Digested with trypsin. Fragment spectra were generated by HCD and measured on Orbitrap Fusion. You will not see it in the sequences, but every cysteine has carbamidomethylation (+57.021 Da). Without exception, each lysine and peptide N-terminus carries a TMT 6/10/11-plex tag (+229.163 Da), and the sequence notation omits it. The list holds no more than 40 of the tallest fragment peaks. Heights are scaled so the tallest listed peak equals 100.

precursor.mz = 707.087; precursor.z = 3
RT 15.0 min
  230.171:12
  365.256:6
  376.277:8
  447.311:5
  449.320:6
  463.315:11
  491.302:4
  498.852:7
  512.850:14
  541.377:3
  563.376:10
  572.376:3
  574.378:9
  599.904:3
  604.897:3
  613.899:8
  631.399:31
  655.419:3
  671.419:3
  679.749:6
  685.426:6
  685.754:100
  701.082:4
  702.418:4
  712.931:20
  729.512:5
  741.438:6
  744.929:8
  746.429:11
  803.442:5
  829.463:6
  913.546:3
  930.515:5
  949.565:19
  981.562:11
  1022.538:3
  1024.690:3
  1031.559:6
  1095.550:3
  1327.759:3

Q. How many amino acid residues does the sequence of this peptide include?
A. It contains 14 residues.

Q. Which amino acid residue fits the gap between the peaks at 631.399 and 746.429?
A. Between the peaks lies a gap of 115.030, matching aspartate (D), for which the residue mass is 115.027.

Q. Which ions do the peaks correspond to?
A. {"y1 +K": 376.277, "y3 +PT": 574.378, "y4 +G": 631.399, "y5 +D": 746.429, "y8 +TTM[Oxidation]": 1095.550, "b3 +AAK": 729.512, "b3^2": 365.256, "b5^2 +PV": 463.315, "b6 +V": 1024.690, "b6^2": 512.850, "b7^2 +T": 563.376, "b8^2 +T": 613.899, "b10^2 +M[Oxidation]D": 744.929, "y6-CH4SO": 829.463, "y7-CH4SO": 930.515, "y8-CH4SO": 1031.559, "b8-H2O^2": 604.897, "precursor-CH4SO^3": 685.754, "precursor-H2O^3": 701.082, "whole tag": 230.171}

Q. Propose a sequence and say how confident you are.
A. AAKPVVTTM[Oxidation]DGPTK
Certainty: firm, 99%
Other contenders: none close

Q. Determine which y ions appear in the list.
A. y1, y3, y4, y5 and y8.

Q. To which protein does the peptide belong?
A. Pherophorin-C1 protein (Q3HTK6), residues 598 to 611 (other genes whose proteins hold it: 1).